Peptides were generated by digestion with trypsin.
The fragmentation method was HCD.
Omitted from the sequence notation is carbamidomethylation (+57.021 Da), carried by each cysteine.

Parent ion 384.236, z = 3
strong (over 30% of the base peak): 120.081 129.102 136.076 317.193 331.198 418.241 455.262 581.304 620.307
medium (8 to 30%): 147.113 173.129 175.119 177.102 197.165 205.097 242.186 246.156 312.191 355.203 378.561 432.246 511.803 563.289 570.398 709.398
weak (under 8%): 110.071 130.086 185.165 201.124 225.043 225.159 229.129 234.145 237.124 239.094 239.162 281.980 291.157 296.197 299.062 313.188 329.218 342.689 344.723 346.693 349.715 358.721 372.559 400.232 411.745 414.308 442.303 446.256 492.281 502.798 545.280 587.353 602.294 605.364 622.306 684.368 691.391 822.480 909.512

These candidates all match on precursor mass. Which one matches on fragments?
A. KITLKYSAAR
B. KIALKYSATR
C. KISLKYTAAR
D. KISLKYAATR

Answer: C (KISLKYTAAR). b and y ions with a match: 7 for A, 5 for B, 17 for C and 15 for D.

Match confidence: very high
Interpreted peaks:
ion	m/z
Y immonium	136.076
int(IS-CO)	173.129
y_1	175.119
int(IS)	201.124
b_2-NH3	225.159
y_2-NH3	229.129
b_2	242.186
y_2	246.156
y_5++	291.157
b_3-NH3	312.191
y_3	317.193
b_3	329.218
y_6-NH3++	346.693
y_6++	355.203
b_6-NH3++	358.721
precursor-NH3+++	378.561
y_4-H2O	400.232
y_7++	411.745
a_4	414.308
y_4	418.241
b_4	442.303
y_8-H2O++	446.256
y_8++	455.262
int(SLKY)	492.281
y_9-H2O++	502.798
y_9++	511.803
y_5-H2O	563.289
b_5	570.398
y_5	581.304
y_6-H2O	691.391
y_6	709.398
y_7	822.480
y_8	909.512